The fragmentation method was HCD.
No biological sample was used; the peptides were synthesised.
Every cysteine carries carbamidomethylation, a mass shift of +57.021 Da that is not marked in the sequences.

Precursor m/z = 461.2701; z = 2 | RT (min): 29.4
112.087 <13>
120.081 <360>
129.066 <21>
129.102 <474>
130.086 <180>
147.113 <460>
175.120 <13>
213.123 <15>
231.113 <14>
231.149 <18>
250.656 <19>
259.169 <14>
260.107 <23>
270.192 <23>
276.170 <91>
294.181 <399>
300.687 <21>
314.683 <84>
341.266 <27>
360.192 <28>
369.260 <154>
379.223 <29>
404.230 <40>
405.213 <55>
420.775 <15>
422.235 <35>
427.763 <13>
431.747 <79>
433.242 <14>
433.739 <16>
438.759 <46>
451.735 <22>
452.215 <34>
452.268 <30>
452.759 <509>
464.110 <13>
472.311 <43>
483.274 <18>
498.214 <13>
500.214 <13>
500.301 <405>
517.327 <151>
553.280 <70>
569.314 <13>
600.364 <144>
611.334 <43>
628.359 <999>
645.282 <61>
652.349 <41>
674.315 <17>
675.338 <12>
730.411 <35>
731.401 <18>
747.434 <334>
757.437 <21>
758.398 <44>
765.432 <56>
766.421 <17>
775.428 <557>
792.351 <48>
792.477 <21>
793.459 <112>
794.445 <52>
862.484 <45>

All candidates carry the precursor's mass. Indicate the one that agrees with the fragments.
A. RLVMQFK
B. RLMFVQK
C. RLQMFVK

(A)
b and y ions matched: 13 for A, 5 for B and 5 for C.

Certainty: high, 99%
Peak annotations: {"112.087": "immonium R-NH3", "120.081": "immonium F", "129.102": "y1-H2O", "130.086": "y1-NH3", "147.113": "y1", "250.656": "b4^2+", "260.107": "int(MQ)", "270.192": "b2", "276.170": "y2-H2O", "294.181": "y2", "314.683": "b5^2+", "341.266": "a3", "369.260": "b3", "404.230": "y3-H2O", "405.213": "y3-NH3", "422.235": "y3", "452.268": "p-H2O^2+", "452.759": "p-NH3^2+", "483.274": "b4-NH3", "500.301": "b4", "553.280": "y4", "600.364": "a5", "611.334": "b5-NH3", "628.359": "b5", "652.349": "y5", "747.434": "a6", "758.398": "b6-NH3", "765.432": "y6", "775.428": "b6"}